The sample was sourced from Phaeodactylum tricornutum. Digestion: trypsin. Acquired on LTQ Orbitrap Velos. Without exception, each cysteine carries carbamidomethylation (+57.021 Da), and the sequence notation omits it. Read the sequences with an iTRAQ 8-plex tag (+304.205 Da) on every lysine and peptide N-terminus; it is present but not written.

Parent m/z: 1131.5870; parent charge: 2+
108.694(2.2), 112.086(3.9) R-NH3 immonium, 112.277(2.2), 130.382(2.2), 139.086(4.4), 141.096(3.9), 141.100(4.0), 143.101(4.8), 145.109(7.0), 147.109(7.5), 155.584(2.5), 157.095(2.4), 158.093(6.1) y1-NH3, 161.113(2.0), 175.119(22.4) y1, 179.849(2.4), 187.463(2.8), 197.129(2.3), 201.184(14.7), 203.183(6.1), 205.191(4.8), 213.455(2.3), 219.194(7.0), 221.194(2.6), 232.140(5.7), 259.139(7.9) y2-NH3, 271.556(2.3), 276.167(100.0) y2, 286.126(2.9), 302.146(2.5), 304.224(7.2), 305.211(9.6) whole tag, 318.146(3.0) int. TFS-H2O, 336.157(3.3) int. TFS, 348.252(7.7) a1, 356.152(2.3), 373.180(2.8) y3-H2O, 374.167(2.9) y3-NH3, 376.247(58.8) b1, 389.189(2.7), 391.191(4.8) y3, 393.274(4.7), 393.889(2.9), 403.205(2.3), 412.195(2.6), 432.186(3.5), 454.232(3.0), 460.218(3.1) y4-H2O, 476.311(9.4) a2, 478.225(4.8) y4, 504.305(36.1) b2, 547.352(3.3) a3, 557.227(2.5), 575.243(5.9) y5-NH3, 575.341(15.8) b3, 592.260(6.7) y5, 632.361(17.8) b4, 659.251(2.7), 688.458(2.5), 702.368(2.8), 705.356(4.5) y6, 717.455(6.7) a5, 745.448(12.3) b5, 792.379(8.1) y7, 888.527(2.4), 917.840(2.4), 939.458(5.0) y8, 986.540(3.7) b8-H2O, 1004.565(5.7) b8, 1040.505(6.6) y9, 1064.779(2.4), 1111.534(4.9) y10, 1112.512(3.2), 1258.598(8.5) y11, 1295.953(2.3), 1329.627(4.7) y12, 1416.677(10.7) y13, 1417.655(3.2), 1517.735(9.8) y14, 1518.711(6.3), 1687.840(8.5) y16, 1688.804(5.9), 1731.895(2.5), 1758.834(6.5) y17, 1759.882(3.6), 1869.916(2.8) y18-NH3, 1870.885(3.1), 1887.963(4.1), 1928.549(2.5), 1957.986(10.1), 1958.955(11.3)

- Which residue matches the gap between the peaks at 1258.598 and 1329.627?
  gap=71.029; residue=alanine (A); residue mass=71.037

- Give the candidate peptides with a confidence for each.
  AQAGLTSAFATFSLNSDTR
Certainty: 99%